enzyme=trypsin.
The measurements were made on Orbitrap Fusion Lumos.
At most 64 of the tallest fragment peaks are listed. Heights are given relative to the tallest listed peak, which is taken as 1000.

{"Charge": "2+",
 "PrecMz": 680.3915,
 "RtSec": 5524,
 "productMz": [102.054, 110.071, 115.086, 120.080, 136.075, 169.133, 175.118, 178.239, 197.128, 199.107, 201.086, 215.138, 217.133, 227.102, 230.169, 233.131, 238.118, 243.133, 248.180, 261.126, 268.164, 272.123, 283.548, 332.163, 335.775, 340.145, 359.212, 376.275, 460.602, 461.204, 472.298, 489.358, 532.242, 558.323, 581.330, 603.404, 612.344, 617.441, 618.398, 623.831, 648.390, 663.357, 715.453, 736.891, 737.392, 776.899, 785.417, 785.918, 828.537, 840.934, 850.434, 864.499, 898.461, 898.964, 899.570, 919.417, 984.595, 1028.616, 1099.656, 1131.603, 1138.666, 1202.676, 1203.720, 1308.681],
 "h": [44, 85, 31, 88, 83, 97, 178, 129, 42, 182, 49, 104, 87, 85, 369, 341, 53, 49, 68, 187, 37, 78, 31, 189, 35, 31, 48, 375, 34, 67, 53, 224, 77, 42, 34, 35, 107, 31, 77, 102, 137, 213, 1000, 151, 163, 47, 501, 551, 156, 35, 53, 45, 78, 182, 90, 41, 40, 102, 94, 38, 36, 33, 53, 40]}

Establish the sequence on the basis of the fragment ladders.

The precursor sits at m/z 680.3915 with charge 2+, so the neutral mass is 1358.768 Da.

y ladder, read from the C-terminal end, beginning with water plus a proton (19.018):
y1 376.275: +357.257 = K(+229.16)
y2 489.358: +113.083 = L/I
y3 618.398: +129.040 = E
y4 715.453: +97.055 = P
y5 828.537: +113.084 = L/I
y6 899.570: +71.033 = A
y7 1028.616: +129.046 = E
y8 1099.656: +71.040 = A
Beyond the last y ion, up to the whole peptide (MH+): 260.12 = a gap (could be L/I + M(+15.99), or P + Y, in either order)

From a start of one proton (1.007), the b ions read from the N-terminal end:
b2 261.126: +260.119 = a gap (could be L/I + M(+15.99), or P + Y, in either order)
b3 332.163: +71.037 = A
b4 461.204: +129.041 = E
b5 532.242: +71.038 = A

These steps get as far as [gap 260.119]AEALPELK(+229.16), leaving the gaps open. Leu and Ile weigh the same, so both are written L.

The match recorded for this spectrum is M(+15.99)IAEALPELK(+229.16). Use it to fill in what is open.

260.119: M(+15.99)I, 260.119 by calculation
Peptide mass: 1358.768 Da (calculated).

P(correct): 0.99
Peak annotations: y_1 (376.275) | y_2 (489.358) | y_3 (618.398) | y_4 (715.453) | y_5 (828.537) | y_6 (899.570) | y_7 (1028.616) | y_8 (1099.656) | b_2 (261.126) | b_3 (332.163) | b_4 (461.204) | b_5 (532.242) | b_2-CH4SO (197.128) | b_3-CH4SO (268.164) | b_6-CH4SO (581.330) | a_2 (233.131) | precursor-CH4SO 2+ (648.390) | internal AEA (272.123) | Imm-E (102.054) | intact tag (230.169)